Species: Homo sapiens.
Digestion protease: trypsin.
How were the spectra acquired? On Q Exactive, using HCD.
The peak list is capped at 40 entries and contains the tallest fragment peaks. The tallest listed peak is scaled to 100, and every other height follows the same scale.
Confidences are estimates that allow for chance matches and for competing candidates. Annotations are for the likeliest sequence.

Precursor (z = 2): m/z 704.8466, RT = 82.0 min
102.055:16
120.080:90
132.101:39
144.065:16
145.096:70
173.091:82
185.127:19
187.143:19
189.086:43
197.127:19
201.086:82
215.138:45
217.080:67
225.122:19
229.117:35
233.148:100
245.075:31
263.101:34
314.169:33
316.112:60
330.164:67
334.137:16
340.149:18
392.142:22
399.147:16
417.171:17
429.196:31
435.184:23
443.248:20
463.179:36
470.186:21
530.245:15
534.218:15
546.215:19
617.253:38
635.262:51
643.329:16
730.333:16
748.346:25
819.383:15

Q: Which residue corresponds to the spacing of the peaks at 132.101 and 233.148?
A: The peaks are 101.047 apart, matching threonine (T) with residue mass 101.048.

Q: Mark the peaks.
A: {"132.101": "y1 +L", "233.148": "y2 +T", "173.091": "b2 +TA", "435.184": "b4 +FD", "635.262": "b6 +EA", "748.346": "b7 +I", "819.383": "b8 +A", "215.138": "y2-H2O", "330.164": "y3-H2O", "443.248": "y4-H2O", "643.329": "y6-H2O", "417.171": "b4-H2O", "546.215": "b5-H2O", "617.253": "b6-H2O", "730.333": "b7-H2O", "145.096": "a2", "185.127": "int(AI)", "189.086": "int(DT-CO)", "201.086": "int(EA)", "217.080": "int(DT)", "229.117": "int(LD)", "245.075": "int(DE)", "263.101": "int(FD)", "314.169": "int(EAI)", "316.112": "int(DEA)", "334.137": "int(AFD)", "392.142": "int(FDE)", "429.196": "int(DEAI)", "463.179": "int(AFDE)", "102.055": "immonium E", "120.080": "immonium F"}

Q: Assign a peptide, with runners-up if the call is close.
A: TAFDEAIAELDTL, probability 0.99

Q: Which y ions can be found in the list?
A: y1 and y2.

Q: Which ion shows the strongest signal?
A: At m/z 233.148: y2, corresponding to the last 2 residues (TL), charge 1+.